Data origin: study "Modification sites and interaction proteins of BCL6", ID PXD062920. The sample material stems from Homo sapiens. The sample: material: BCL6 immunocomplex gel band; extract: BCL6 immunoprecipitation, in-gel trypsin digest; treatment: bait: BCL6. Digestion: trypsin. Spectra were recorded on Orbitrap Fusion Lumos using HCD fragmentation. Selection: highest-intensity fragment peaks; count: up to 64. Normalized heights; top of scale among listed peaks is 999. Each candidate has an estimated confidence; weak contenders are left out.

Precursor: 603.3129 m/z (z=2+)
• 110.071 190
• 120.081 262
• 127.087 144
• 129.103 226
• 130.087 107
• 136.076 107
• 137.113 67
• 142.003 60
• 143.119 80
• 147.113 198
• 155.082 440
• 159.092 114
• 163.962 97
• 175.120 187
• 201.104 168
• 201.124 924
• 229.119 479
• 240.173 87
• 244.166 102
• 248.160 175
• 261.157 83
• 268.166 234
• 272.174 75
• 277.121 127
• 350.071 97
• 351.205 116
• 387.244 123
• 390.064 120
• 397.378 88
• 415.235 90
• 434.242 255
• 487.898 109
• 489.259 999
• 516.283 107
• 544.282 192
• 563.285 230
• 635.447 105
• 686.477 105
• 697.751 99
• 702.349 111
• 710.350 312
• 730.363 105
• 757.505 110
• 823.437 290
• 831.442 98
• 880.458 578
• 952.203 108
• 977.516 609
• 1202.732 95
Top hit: VEPGLFEWTK 98%
Modifications: none
Calculated monoisotopic mass: 1204.6128 Da
Precursor mass error: -1.3 ppm
Bonds covered: 8 of 9
Precursor neutral mass: 1204.611 Da
Marked peaks: 489.259 y8^2, 201.124 a2, 977.516 y8, 880.458 y7, 229.119 b2, 155.082 internal PG, 710.350 y5, 823.437 y6, 120.081 F immonium, 434.242 y3, 268.166 internal PGL, 563.285 y4, 129.103 y1-H2O, 147.113 y1, 248.160 y2, 127.087 internal PG-CO, 277.121 internal FE, 159.092 W immonium, 130.087 y1-NH3, 730.363 internal PGLFEW, 415.235 internal PGLF